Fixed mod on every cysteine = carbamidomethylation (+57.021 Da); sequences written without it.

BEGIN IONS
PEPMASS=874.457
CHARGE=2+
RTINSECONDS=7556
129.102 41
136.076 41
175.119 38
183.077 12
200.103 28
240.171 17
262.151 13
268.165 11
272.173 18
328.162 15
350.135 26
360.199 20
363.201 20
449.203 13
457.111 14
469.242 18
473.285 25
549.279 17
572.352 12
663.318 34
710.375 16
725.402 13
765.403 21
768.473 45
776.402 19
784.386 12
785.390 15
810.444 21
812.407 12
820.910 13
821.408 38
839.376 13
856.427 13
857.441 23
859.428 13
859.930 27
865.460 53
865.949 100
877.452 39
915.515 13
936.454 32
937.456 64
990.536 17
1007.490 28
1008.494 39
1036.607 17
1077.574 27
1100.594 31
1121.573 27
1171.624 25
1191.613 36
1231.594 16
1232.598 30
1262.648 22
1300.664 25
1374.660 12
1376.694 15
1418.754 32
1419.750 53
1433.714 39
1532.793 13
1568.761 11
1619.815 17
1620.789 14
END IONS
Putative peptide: KSVGNANSLTINWTSR (confidence 0.99)
PTMs: none; Formula: C74H122N24O25; Calculated mass: 1746.9013 Da; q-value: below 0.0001; Measured neutral mass: 1746.899 Da
Peak assignments:
- 175.12: y1
- 262.15: y2
- 363.20: y3
- 469.24: b5-NH3
- 549.28: y4
- 663.32: y5
- 776.40: y6
- 865.46: p-H2O 2+
- 865.95: p-NH3 2+
- 877.45: y7
- 990.54: y8
- 1077.57: y9
- 1191.61: y10
- 1262.65: y11
- 1376.69: y12
- 1433.71: y13
- 1532.79: y14
- 1619.82: y15
Likely co-fragmented peptide: ADYVEAGQM(ox)PVVLANR (2+), giving b3 350.14, y3 360.20, b4 449.20, y4 473.29, y5 572.35, y7 768.47, y8 915.52, y10 1100.59, y11 1171.62, y12 1300.66

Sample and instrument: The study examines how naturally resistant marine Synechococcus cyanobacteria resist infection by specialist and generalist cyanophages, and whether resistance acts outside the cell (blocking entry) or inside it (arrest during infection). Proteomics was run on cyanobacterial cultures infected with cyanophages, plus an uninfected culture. Recorded for this sample: organism: Synechococcus; treatment: cyanophage infection. Digested with trypsin. Fragmentation by HCD; spectra measured on Q Exactive.